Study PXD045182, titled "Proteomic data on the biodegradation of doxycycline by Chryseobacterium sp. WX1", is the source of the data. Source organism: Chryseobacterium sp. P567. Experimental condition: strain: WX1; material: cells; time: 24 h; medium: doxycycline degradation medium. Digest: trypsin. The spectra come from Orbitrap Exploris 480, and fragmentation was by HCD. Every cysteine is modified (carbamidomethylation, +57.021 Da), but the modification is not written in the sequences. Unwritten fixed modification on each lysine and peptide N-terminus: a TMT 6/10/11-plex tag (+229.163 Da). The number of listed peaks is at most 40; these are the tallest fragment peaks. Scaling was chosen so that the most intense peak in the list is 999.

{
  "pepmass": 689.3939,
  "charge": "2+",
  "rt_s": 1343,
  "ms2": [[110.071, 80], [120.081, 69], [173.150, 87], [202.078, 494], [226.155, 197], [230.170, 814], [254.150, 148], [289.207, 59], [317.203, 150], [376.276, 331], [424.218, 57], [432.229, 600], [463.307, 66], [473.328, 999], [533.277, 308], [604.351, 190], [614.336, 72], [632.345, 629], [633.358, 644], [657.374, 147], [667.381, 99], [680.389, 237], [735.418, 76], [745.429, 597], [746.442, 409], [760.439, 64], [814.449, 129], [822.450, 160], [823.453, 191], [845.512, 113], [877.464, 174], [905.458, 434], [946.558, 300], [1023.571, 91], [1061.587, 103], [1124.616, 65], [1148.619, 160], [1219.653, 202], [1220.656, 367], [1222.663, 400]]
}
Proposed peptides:
- SDTVLCPK: 50%
- SDTVICPK: 50%
These differ only by I and L, which have the same mass.
Measured neutral mass: 1376.773 Da
Annotation (best match):
- y2, 473.328
- intact tag, 230.170
- y3, 633.358
- b4, 632.345
- b2, 432.229
- b5, 745.429
- b6, 905.458
- y4, 746.442
- y1, 376.276
- b3, 533.277
- y6, 946.558
- parent-H2O^2, 680.389
- a4, 604.351
- a6, 877.464
- b1, 317.203
- y5, 845.512
- y7, 1061.587
- b4-H2O, 614.336
- a1, 289.207